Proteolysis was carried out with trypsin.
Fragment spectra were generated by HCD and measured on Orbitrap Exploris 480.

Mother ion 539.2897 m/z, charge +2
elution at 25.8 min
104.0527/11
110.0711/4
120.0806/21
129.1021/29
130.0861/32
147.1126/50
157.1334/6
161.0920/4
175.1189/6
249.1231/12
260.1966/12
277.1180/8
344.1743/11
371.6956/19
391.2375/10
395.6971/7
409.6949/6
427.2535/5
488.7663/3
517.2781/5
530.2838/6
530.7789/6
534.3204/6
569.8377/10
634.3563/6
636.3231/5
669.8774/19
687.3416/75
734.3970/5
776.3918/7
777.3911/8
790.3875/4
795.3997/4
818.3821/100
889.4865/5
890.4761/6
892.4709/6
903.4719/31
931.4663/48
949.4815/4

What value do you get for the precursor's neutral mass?
A neutral mass of 1076.565 Da follows from (m/z − 1.00728) × 2.

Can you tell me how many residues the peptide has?
A total of 9 residues.

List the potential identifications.
TSLRNDMIK - high

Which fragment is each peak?
| m/z | ion |
|---|---|
| 104.0527 | imm. M |
| 129.1021 | y1-H2O |
| 130.0861 | y1-NH3 |
| 147.1126 | y1 |
| 161.0920 | a2 |
| 260.1966 | y2 |
| 344.1743 | b6++ |
| 391.2375 | y3 |
| 409.6949 | b7++ |
| 488.7663 | y8++ |
| 530.2838 | precursor-H2O++ |
| 530.7789 | precursor-NH3++ |
| 687.3416 | b6 |
| 790.3875 | a7 |
| 818.3821 | b7 |
| 889.4865 | y7 |
| 903.4719 | a8 |
| 931.4663 | b8 |

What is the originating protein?
Uncharacterized protein (Amuc_1230, B2URH0), residues 53 to 61.

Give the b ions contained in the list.
b6, b7 and b8.